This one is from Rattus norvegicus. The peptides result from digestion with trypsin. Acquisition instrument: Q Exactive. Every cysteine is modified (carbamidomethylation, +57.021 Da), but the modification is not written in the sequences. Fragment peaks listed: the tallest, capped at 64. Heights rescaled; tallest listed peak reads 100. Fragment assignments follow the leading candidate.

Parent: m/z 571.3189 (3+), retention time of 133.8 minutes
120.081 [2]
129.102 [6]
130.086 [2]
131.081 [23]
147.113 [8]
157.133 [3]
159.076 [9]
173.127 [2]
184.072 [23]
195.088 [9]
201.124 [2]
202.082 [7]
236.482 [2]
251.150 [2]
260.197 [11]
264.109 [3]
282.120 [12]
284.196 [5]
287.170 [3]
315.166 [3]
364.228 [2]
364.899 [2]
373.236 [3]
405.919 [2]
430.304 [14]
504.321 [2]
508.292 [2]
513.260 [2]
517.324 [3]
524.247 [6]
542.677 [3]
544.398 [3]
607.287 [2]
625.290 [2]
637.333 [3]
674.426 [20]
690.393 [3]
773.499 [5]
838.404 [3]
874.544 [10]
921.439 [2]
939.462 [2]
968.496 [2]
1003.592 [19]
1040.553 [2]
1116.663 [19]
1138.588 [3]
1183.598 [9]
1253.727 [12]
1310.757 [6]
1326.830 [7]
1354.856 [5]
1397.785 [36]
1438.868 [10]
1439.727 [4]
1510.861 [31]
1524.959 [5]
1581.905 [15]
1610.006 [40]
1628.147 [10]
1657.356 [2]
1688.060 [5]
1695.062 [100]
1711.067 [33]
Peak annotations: 147.113 is y1 +K, 260.197 is y2 +L, 430.304 is y4 +GL, 674.426 is y6 +ML, 773.499 is y7 +V, 874.544 is y8 +T, 1003.592 is y9 +E, 1116.663 is y10 +L, 1253.727 is y11 +H, 1310.757 is y12 +G, 1397.785 is y13 +S, 1510.861 is y14 +L, 1581.905 is y15 +A, 202.082 is b2 +(+43.01)-SA, 315.166 is b3 +L, 838.404 is b8, 939.462 is b9 +T, 129.102 is y1-18, 130.086 is y1-17, 690.393 is y13-18^2, 184.072 is b2-18, 921.439 is b9-18, 287.170 is a3, 173.127 is internal LS-28, 195.088 is internal GH, 201.124 is internal LS, 251.150 is internal HL, 264.109 is internal SGH-18, 282.120 is internal SGH, 284.196 is internal LGL
Call: (+43.01)-SALSGHLETVMLGLLK, probable, 85%
Monoisotopic mass: 1710.9338 Da | Precursor error: +0.6 ppm | Intensity explained: 49% | Cleavages seen: 13 of 15 | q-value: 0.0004 | From protein: Annexin A2 (Anxa2, Q07936) | Residues: 89-104 | Taxon: Rattus norvegicus | Observed mass: 1710.935 Da | Stretches of unproven order: M11-L12, G13-L14